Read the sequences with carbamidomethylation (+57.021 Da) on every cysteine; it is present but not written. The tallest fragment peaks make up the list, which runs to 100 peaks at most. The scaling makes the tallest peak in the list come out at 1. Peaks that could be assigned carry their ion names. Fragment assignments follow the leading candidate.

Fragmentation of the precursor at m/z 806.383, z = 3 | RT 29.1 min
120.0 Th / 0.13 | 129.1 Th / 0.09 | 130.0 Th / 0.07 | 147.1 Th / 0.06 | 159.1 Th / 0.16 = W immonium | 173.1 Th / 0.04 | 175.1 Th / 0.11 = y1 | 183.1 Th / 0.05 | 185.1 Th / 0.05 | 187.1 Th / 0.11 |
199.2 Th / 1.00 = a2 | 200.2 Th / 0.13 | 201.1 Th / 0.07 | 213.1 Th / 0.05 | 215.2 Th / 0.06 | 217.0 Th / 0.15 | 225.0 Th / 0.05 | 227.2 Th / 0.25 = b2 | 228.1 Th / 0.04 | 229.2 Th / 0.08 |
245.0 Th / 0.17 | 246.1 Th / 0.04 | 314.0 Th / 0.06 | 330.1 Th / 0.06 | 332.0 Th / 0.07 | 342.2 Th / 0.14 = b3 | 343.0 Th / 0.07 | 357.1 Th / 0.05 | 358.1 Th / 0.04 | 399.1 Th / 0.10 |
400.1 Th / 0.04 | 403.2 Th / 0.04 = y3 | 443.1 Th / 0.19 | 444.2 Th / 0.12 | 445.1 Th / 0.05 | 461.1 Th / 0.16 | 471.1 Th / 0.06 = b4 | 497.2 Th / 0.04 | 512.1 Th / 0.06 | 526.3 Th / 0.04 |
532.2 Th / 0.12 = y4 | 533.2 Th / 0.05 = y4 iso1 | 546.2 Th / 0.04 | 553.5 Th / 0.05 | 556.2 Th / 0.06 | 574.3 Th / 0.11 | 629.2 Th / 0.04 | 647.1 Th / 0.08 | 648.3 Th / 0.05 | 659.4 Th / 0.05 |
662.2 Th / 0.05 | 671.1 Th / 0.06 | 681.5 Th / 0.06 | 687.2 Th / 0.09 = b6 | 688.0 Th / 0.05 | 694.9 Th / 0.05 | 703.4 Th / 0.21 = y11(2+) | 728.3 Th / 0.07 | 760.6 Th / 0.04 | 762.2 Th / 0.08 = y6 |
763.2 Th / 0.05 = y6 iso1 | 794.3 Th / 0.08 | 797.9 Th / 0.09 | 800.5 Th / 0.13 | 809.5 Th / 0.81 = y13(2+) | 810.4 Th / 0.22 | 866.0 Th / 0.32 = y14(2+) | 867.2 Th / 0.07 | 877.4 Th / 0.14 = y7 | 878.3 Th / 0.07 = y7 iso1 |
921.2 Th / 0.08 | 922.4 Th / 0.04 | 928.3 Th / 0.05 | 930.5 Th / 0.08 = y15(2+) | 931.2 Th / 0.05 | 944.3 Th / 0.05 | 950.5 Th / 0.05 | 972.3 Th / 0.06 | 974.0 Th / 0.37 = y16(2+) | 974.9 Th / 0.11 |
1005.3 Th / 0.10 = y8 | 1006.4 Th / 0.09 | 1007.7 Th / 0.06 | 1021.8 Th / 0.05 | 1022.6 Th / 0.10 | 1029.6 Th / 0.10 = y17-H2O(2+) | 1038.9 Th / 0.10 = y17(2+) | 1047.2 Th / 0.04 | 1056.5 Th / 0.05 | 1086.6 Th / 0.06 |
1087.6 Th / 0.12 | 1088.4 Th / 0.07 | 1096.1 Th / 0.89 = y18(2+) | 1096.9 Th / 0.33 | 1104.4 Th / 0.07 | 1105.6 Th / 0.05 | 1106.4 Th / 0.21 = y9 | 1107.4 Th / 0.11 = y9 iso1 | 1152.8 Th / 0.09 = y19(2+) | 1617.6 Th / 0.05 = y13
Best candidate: LIDESELPDWLTKDDDEVER
Posterior probability: 99%
Explained intensity: 51%; Backbone bonds with an ion: 15 of 19; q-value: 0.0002; Protein's organism: Drosophila melanogaster; Precursor neutral mass: 2416.127 Da

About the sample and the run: The study's record names Drosophila melanogaster and Homo sapiens. Protease: trypsin. Note that the instrument was Orbitrap Fusion. Low-resolution MS/MS; allow 0.5 m/z on fragment masses.